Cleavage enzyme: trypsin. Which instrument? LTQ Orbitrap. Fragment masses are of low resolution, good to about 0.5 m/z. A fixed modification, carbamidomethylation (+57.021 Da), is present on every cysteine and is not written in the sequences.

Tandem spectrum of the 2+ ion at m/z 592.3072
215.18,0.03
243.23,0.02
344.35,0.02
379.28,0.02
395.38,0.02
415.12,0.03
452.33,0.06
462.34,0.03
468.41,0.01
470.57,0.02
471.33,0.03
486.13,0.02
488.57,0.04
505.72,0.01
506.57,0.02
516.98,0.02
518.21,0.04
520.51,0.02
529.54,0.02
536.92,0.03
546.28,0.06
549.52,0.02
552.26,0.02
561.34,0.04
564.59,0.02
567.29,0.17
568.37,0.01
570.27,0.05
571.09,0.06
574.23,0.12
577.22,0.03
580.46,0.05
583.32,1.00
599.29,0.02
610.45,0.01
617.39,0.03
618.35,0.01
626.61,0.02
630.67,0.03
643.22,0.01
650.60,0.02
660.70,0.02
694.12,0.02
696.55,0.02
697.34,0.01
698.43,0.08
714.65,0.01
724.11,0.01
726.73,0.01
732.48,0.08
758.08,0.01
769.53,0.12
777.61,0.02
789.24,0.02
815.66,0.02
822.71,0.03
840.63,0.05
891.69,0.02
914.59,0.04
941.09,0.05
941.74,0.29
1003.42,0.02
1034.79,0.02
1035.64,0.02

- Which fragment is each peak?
  452.33	y(4)
567.29	y(5) +D
698.43	y(6) +M
769.53	y(7) +A
840.63	y(8) +A
941.74	y(9) +T
471.33	y(9)^2
243.23	b(2) +IE
415.12	b(4) +TA
617.39	b(6) +AM
732.48	b(7) +D
549.52	y(5)-H2O
215.18	a(2)
583.32	prec-H2O^2
568.37	y(5) isotope
618.35	b(6) isotope

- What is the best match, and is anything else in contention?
  1. IETAAMDGTLR(+6) (high, 99%)

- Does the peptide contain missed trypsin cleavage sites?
  None were missed.

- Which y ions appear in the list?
  y4, y5, y6, y7, y8 and y9.

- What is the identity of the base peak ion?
  That peak, m/z 583.32, is prec-H2O^2: the whole peptide after loss of water.

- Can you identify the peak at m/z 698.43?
  The identity of the m/z 698.43 peak is y(6): the last 6 residues (MDGTLR), charge 1+.